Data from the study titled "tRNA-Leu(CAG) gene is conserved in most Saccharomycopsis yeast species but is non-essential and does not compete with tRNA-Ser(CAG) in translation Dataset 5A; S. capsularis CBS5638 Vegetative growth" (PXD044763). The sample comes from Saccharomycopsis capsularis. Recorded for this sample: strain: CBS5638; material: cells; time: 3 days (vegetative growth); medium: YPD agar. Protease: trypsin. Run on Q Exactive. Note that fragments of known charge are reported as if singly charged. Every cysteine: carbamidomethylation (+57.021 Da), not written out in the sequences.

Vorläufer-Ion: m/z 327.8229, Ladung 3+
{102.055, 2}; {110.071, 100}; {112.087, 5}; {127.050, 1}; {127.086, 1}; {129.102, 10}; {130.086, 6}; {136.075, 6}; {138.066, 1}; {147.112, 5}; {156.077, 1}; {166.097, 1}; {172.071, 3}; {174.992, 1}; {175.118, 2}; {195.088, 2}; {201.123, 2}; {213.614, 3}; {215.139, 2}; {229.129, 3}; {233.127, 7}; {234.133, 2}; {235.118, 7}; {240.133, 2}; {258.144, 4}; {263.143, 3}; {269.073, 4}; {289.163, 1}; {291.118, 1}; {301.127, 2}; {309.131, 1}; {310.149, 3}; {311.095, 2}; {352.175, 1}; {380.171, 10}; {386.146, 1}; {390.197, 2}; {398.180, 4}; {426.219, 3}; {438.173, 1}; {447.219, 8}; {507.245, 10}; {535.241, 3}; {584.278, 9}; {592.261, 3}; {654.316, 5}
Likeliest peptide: HPYHGNEK
Match probability: 0.99
Modified residues: none
Calculated mass: 980.4464 Da
Explained intensity: 77%
Source protein: NADH-ubiquinone oxidoreductase 21 kDa subunit (DASC09_005680, A0AAV5QEH4)
Order taken from the database: H1-P2, N6-E7
Ions assigned:
102.055 → Imm-E
110.071 → Imm-H
129.102 → y1-H2O
130.086 → y1-NH3
136.075 → Imm-Y
147.112 → y1
172.071 → int GN
195.088 → int HG
235.118 → b2
258.144 → y2-H2O
301.127 → int YH
309.131 → int HGN
380.171 → b3-H2O
390.197 → y3
398.180 → b3
438.173 → int HGNE
447.219 → y4
507.245 → a4
535.241 → b4
584.278 → y5
592.261 → b5